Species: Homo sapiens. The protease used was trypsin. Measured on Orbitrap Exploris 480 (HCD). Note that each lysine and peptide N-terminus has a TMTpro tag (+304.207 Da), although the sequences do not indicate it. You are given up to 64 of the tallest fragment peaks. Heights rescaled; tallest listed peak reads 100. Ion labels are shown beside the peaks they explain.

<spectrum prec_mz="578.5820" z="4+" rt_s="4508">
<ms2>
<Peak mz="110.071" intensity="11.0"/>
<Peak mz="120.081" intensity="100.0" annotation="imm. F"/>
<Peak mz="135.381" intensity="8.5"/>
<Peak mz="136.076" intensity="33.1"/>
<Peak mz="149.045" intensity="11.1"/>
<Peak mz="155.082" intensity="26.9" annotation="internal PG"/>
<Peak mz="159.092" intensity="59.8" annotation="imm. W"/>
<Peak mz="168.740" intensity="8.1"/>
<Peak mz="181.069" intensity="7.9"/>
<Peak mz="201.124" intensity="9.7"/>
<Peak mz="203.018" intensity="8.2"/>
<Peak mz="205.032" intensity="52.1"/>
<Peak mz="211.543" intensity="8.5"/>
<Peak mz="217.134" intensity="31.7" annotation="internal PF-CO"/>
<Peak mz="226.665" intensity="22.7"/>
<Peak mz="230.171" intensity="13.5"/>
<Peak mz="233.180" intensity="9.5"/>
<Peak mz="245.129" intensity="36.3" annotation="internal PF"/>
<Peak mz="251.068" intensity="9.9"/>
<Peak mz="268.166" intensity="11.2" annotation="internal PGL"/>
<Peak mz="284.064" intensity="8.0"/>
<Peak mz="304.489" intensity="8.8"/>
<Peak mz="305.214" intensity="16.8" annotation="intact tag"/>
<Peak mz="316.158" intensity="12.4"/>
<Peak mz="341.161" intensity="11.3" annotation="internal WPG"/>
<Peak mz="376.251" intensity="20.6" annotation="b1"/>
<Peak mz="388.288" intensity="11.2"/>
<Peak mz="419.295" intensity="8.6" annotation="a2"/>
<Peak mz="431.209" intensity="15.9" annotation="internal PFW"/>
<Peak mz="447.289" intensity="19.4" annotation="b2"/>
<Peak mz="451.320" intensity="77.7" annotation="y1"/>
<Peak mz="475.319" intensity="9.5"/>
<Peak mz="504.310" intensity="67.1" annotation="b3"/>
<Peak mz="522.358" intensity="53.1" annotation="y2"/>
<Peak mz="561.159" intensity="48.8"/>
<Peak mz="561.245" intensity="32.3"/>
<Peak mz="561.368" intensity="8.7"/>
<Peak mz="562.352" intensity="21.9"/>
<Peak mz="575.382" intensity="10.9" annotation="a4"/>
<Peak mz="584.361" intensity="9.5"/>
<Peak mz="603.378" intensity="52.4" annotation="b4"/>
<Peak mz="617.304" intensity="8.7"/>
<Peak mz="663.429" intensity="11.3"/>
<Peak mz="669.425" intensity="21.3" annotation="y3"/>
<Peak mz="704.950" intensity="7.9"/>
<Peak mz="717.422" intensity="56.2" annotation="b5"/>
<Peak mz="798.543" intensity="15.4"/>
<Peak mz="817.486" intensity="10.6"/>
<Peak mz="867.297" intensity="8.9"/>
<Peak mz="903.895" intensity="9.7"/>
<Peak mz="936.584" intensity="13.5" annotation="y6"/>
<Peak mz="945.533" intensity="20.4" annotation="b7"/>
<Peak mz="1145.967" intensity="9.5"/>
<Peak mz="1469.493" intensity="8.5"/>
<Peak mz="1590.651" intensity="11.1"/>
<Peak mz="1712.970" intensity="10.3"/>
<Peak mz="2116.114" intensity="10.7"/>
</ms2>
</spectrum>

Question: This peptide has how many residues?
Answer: A total of 16 residues.

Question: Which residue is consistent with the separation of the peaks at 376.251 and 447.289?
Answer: The gap is 71.038, which matches alanine (A), residue mass 71.037.

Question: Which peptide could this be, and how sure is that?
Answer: AAGVNVEPFWPGLFAK - secure, 99%

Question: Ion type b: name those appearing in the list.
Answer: b1, b2, b3, b4, b5 and b7.

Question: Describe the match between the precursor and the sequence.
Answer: Calculated m/z 578.5828 implies an error of -1.4 ppm.

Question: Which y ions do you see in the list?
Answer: y1, y2, y3 and y6.

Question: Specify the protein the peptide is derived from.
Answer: Large ribosomal subunit protein P1 (RPLP1, P05386), residues 34 to 49.